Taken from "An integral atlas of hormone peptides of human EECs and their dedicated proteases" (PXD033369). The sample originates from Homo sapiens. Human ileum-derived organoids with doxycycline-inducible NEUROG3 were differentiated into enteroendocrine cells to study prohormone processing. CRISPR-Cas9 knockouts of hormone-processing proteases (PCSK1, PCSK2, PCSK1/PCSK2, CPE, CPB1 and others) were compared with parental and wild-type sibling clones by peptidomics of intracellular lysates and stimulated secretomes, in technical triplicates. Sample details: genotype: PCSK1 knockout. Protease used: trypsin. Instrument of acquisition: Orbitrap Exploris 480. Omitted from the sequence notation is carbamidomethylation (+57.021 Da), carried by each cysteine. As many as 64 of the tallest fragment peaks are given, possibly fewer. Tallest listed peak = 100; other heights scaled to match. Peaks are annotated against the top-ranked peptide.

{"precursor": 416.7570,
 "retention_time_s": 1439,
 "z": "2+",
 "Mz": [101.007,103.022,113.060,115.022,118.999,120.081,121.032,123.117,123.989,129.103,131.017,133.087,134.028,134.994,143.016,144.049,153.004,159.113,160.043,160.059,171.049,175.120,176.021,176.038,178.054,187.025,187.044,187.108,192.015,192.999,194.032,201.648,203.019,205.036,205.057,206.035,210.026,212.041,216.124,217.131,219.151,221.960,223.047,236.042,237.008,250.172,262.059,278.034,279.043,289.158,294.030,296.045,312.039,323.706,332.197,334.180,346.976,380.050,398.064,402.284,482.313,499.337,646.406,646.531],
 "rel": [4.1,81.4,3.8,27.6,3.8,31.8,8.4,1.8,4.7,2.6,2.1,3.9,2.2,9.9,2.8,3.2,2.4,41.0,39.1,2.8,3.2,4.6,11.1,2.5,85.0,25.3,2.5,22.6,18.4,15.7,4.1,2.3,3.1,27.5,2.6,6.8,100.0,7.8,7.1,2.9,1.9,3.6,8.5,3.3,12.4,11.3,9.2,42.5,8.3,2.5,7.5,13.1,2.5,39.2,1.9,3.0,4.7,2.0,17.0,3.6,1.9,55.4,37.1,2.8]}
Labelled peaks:
y1	175.120
y3	402.284
y4	499.337
y4(2+)	250.172
y5	646.406
y5(2+)	323.706
b2	187.108
b3	334.180
y4-17	482.313
a2	159.113
immonium F	120.081
First choice: SVFPKVR
Match confidence: 0.80
Close rivals: none of these, 0.20
Observed mass: 831.499 Da